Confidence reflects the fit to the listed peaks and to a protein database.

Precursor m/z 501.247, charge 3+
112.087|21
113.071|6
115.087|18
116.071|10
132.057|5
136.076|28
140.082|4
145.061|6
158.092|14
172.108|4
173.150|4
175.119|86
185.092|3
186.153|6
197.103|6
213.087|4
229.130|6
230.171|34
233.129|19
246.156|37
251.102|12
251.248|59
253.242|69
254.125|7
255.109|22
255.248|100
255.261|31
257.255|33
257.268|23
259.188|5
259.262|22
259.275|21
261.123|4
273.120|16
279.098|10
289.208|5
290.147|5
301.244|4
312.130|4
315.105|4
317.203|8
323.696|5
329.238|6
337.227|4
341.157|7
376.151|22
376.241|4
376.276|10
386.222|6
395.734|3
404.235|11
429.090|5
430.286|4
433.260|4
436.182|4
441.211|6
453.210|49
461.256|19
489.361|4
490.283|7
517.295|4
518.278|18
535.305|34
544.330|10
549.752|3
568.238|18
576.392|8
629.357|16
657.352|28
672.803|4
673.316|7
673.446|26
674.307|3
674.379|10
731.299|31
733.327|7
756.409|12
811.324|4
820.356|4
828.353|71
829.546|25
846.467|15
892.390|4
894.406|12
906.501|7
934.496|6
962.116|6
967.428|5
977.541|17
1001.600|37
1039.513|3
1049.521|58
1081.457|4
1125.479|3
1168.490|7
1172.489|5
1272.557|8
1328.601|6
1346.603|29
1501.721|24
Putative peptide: [+229.1629]-SSGGRPYDYDR
Confidence in the match: very strong, 99%
Not ruled out: none found
Mods: a TMT 6/10/11-plex tag on the N-terminus | Explained intensity: 40% | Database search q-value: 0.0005 | Protein: Heterogeneous nuclear ribonucleoprotein A1a (A0A3Q2CX48) | Residues: 197-207
Interpreted peaks: 112.087 [imm R-NH3] | 136.076 [imm Y] | 158.092 [y1-NH3] | 175.119 [y1] | 230.171 [tag ion] | 273.120 [y2-NH3] | 289.208 [a1] | 290.147 [y2] | 317.203 [b1] | 376.151 [int PYD] | 376.241 [a2] | 386.222 [b6++] | 404.235 [b2] | 433.260 [a3] | 436.182 [y3-NH3] | 453.210 [y3] | 461.256 [b3] | 490.283 [a4] | 518.278 [b4] | 549.752 [y9++] | 568.238 [y4] | 657.352 [b5-NH3] | 674.379 [b5] | 731.299 [y5] | 811.324 [y6-NH3] | 828.353 [y6] | 906.501 [a7] | 934.496 [b7] | 967.428 [y7-NH3] | 1049.521 [b8] | 1501.721 [precursor]

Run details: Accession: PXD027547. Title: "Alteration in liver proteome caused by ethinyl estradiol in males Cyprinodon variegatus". The material is from Cyprinodon variegatus. Sample details: run type: fraction series; material: liver; sex: male; TMT mix: 5 ethinyl estradiol 100 ng/L pools and 5 solvent control (DMSO) pools; time: 7 days exposure. For digestion, trypsin was used. The experiment used LTQ Orbitrap Elite as its mass spectrometer.